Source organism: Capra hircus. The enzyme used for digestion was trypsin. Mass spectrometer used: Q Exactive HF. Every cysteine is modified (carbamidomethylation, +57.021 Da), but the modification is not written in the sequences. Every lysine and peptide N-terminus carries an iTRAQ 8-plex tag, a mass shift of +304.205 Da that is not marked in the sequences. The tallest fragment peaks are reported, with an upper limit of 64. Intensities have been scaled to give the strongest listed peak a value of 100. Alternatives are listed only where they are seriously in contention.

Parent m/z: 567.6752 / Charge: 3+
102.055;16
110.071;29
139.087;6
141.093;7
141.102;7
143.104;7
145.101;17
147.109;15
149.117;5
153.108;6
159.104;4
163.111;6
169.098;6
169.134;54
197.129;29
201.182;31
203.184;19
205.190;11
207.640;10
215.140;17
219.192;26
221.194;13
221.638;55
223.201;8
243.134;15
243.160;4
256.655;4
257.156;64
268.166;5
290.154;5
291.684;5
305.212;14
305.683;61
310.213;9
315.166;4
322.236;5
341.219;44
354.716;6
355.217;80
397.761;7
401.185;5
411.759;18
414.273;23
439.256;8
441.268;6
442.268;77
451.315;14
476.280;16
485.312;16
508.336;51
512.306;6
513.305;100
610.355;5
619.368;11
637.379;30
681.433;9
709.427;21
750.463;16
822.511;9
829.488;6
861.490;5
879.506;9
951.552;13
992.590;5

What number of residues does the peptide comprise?
10 amino acid residues.

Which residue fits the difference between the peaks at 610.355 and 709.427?
The gap is 99.072, which matches valine (V), residue mass 99.068.

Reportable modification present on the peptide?
No reportable modification.

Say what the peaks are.
102.055 is immonium E, 110.071 is immonium H, 141.102 is int(AP-CO), 169.098 is int(AP), 169.134 is int(PV-CO), 197.129 is int(PV), 215.140 is int(LE-CO), 221.638 is b(1)^2, 243.134 is int(LE), 257.156 is b(2)^2, 268.166 is int(APV), 305.212 is tag ion, 305.683 is b(3)^2, 310.213 is int(PVL), 355.217 is b(4)^2, 411.759 is b(5)^2, 414.273 is a(1), 439.256 is int(PVLE), 442.268 is b(1), 451.315 is y(1), 476.280 is b(6)^2, 485.312 is a(2), 508.336 is y(2), 513.305 is b(2), 610.355 is b(3), 619.368 is y(3)-H2O, 637.379 is y(3), 681.433 is a(4), 709.427 is b(4), 750.463 is y(4), 822.511 is b(5), 861.490 is y(5)-H2O, 879.506 is y(5), 951.552 is b(6), 992.590 is y(6)

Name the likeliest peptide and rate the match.
HAPVLELEGK (confidence 99%)